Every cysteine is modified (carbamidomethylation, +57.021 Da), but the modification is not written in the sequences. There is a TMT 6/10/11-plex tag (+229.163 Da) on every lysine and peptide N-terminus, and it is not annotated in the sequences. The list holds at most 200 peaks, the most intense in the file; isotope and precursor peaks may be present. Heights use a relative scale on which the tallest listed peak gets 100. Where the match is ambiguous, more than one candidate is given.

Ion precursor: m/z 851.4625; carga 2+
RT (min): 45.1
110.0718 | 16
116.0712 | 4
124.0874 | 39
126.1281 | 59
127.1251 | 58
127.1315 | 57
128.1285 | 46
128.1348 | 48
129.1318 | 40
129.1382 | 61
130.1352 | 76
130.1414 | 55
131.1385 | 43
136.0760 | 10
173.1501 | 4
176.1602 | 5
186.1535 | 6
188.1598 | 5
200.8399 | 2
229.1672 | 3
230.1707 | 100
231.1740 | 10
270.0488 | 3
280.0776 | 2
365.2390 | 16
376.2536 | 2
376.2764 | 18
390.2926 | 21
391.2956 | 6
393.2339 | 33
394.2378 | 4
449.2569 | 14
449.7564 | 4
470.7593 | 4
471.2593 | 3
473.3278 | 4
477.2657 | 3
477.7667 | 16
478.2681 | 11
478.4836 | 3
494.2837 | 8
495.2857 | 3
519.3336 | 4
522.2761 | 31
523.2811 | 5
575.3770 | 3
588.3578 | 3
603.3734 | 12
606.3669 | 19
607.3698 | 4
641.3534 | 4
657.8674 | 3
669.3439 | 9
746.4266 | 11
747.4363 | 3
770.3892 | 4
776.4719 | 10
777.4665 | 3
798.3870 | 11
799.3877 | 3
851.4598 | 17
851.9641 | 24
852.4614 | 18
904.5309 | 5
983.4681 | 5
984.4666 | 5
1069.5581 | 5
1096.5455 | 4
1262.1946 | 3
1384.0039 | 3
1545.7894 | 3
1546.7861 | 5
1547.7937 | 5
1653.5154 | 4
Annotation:
* 376.2764 = y1 +K
* 519.3336 = y2 +E[+14.0157]
* 606.3669 = y3 +S
* 776.4719 = y5 +GL
* 904.5309 = y6 +Q
* 393.2339 = b1 +Y
* 522.2761 = b2 +E
* 669.3439 = b3 +F
* 798.3870 = b4 +E
* 983.4681 = b6 +QG
* 1096.5455 = b7 +L
* 588.3578 = y3-18
* 365.2390 = a1
* 494.2837 = a2
* 641.3534 = a3
* 770.3892 = a4
* 851.4598 = precursor^2
* 136.0760 = imm(Y)
* 230.1707 = tag ion
* 126.1281 = reporter ion
* 127.1251 = reporter ion
* 127.1315 = reporter ion
* 128.1285 = reporter ion
* 128.1348 = reporter ion
* 129.1318 = reporter ion
* 129.1382 = reporter ion
* 130.1352 = reporter ion
* 130.1414 = reporter ion
* 131.1385 = reporter ion
* 231.1740 = tag ion M+1
* 394.2378 = b1 M+1
* 495.2857 = a2 M+1
* 523.2811 = b2 M+1
* 607.3698 = y3 M+1
* 799.3877 = b4 M+1
* 851.9641 = precursor^2 M+1
* 852.4614 = precursor^2 M+2
* 984.4666 = b6 M+1
ID: YEFEQGLSE[+14.0157]K
Certainty: 0.90
Competing matches: none
Modified residues: methylation on E9
Elemental formula: C72[13C]8H122N14[15N]2O24
Calculated mass: 1700.9027 Da
Precursor error: +4.6 ppm
Intensity explained: 79%
Backbone bonds with an ion: 9 of 9
Taxon: Mus musculus
Neutral mass: 1700.910 Da

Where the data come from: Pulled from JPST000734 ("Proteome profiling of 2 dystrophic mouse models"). This sample is of Mus musculus origin. Sample details: strain: C57BL/6 background; material: tibialis anterior muscle; health: mixed: healthy and Duchenne muscular dystrophy models; time: 80 weeks of age; multiplexed genotypes: wild type, mdx, mdx52 (3 mice each); fraction: IEF fraction 67. Protein cleavage by trypsin. Fragment spectra were generated by HCD and measured on Q Exactive.